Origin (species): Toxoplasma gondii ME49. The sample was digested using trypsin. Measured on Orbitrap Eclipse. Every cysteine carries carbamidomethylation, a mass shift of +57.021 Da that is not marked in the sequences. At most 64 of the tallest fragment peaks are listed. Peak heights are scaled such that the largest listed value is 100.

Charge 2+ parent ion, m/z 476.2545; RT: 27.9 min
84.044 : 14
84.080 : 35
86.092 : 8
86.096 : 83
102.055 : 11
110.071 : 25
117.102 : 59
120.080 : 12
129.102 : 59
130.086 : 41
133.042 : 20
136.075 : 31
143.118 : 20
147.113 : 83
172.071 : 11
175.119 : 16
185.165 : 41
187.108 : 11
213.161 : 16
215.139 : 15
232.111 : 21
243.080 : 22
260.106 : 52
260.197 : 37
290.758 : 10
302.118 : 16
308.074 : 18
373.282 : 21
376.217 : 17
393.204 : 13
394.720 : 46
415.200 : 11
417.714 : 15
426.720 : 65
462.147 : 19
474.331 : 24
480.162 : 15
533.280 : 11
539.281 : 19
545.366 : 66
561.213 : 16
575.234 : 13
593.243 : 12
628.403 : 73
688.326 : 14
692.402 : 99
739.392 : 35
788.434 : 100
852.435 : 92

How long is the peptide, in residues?
8 residues.

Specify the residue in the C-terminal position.
Lysine, written K.

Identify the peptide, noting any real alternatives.
#1 VCM[+15.9949]ATLLK (prob. 0.99)

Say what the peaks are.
[(147.113, "y1"), (260.197, "y2"), (373.282, "y3"), (474.331, "y4"), (545.366, "y5"), (692.402, "y6"), (852.435, "y7"), (426.720, "y7^2"), (260.106, "b2"), (129.102, "y1-H2O"), (130.086, "y1-NH3"), (628.403, "y6-CH4SO"), (788.434, "y7-CH4SO"), (394.720, "y7-CH4SO^2"), (417.714, "y7-H2O^2"), (561.213, "b5-H2O"), (232.111, "a2"), (215.139, "int. TL"), (308.074, "int. CM[+15.9949]"), (480.162, "int. CM[+15.9949]AT"), (84.080, "K-NH3 immonium"), (86.096, "L/I immonium"), (133.042, "C(cam) immonium")]